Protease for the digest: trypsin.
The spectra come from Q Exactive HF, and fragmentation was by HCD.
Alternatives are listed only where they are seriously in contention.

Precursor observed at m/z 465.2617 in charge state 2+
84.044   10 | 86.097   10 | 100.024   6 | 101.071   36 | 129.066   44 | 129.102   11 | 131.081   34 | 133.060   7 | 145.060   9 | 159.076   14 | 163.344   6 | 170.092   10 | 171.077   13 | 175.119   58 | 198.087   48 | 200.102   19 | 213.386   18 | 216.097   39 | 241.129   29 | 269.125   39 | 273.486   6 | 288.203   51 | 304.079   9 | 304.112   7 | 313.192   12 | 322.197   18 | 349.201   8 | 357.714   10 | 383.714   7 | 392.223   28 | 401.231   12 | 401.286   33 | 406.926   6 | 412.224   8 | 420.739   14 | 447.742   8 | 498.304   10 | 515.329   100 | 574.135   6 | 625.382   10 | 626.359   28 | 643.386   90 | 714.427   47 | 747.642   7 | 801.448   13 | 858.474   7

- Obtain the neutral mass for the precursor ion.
  The expression (m/z − 1.00728) × 2 evaluates to 928.509 Da.

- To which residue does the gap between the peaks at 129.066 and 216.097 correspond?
  The gap equals 87.031 and corresponds to serine (S), which has a residue mass of 87.032.

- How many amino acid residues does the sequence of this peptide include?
  Residues: 9.

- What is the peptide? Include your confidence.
  AGSAQNLLR 0.99

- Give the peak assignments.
  515.329  y_4
643.386  y_5
175.119  y_1
288.203  y_2
198.087  b_3-H2O
714.427  y_6
129.066  b_2
216.097  b_3
269.125  b_4-H2O
101.071  a_2
131.081  int(SA-CO)
401.286  y_3
392.223  y_7-H2O++
626.359  y_5-NH3
200.102  int(AQ)
322.197  y_5++
159.076  int(SA)
420.739  y_8-H2O++
401.231  y_7++
86.097  immonium L/I
84.044  immonium Q-NH3
357.714  y_6++
498.304  y_4-NH3
145.060  int(GS)
349.201  y_6-NH3++
858.474  y_8